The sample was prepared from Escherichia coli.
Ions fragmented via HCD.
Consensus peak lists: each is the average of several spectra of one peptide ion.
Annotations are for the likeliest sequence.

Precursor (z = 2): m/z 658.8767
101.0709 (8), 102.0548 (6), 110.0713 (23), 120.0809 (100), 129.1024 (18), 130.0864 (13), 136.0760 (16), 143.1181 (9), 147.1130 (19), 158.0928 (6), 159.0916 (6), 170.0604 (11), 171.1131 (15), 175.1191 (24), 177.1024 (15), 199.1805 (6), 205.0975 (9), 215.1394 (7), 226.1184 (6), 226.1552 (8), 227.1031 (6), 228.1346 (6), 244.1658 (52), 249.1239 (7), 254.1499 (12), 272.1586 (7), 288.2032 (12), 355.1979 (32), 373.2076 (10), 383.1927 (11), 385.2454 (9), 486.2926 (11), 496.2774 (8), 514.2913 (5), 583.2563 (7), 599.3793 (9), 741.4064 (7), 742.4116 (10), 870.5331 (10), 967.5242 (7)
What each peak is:
102.0548	E immonium
120.0809	F immonium
129.1024	y1-H2O
130.0864	y1-NH3
143.1181	a2
147.1130	y1
171.1131	b2
177.1024	internal GF-CO
205.0975	internal GF
215.1394	internal TL
226.1552	y2-H2O
227.1031	internal EP
244.1658	y2
254.1499	internal GTL-H2O
272.1586	internal GTL
355.1979	y3-H2O
373.2076	y3
385.2454	internal GTLL
486.2926	y4
599.3793	y5
870.5331	y8
Potential peptides:
- IGFQ[+0.9840]GTLLIEPK - 99%
Chemical formula: C62H101N13O18
Calculated monoisotopic mass: 1315.7388 Da
Bond coverage: 7 of 11
Source protein: Xylose isomerase (xylA, P00944)
Location: 223-234
Residues whose order the peaks leave open: I1-G2, F3-Q4, G5-L7